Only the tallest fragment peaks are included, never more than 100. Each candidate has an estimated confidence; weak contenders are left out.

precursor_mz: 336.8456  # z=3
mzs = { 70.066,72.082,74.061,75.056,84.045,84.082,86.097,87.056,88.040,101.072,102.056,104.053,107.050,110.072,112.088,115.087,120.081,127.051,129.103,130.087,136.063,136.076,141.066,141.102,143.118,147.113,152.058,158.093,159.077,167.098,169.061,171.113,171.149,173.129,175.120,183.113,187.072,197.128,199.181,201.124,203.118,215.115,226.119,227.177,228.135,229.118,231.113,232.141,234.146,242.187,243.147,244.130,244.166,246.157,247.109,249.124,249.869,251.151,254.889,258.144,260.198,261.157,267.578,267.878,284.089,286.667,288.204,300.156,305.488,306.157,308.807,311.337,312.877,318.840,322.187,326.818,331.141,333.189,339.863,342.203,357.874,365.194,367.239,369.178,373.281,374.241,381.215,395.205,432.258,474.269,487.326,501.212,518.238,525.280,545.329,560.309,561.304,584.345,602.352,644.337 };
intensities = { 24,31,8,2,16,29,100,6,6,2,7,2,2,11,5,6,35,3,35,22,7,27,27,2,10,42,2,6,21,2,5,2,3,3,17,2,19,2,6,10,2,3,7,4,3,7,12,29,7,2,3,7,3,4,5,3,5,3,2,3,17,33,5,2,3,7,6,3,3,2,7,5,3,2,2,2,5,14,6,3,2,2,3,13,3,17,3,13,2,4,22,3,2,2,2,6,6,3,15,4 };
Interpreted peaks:
immonium L/I: 86.097
immonium V: 72.082
y2: 232.141
immonium P: 70.066
y1: 175.120
y3: 333.189
immonium H: 110.072
immonium T: 74.061
immonium D: 88.040
y1-NH3: 158.093
a1: 87.056
immonium R-NH3: 112.088
y6: 644.337
b2: 228.135
y2-NH3: 215.115
int VTG: 258.144
b3: 365.194
y4: 432.258
y3^2: 167.098
Call: NLHPDVTGR
Conf.: near certain
Monoisotopic mass: 1007.5148 Da; Precursor mass error: +0.1 ppm; Share of listed intensity explained: 29%; Bonds covered: 6 of 8; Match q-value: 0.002; Organism: Homo sapiens; Measured neutral mass: 1007.515 Da; Order not shown by the fragments: N1-L2, P4-D5

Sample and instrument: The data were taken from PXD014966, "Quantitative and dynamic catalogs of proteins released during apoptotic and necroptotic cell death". Sampled organism(s): Homo sapiens. Experimental condition: time: 3 h; method: label-free. Proteolysis was carried out with trypsin. The spectra were recorded with HCD fragmentation.